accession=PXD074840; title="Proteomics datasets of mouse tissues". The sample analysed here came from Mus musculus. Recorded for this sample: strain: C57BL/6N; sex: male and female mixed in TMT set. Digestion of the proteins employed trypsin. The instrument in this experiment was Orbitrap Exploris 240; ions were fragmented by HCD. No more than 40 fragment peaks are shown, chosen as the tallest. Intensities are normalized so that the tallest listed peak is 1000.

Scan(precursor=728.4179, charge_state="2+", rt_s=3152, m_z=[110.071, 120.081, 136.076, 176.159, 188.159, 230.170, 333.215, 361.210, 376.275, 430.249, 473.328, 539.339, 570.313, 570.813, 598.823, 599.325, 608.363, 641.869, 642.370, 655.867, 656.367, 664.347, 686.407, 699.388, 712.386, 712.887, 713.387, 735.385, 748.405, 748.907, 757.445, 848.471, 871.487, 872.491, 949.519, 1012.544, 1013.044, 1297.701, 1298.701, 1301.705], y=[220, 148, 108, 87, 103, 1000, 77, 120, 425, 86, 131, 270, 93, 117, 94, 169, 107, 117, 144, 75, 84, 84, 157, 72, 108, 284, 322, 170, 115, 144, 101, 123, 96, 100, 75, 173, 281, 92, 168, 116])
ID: [TMT6plex]-AESFALTMK[TMT6plex] [0.99]
Theoretical neutral mass: 1454.8209 Da; Error: +0.3 ppm; Explained intensity: 34%; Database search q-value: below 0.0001; Protein match: UDP-glucuronosyltransferase 3A2 (Ugt3a2, Q8JZZ0); Position in protein: 417-425; Order not fixed by the main ion series: A1-E2, S3-F4
Fragment matches: imm(F) = 120.081, tag ion = 230.170, y1 = 376.275, b2 = 430.249, y3 = 608.363, b4 = 664.347, b5 = 735.385, b6 = 848.471, b7 = 949.519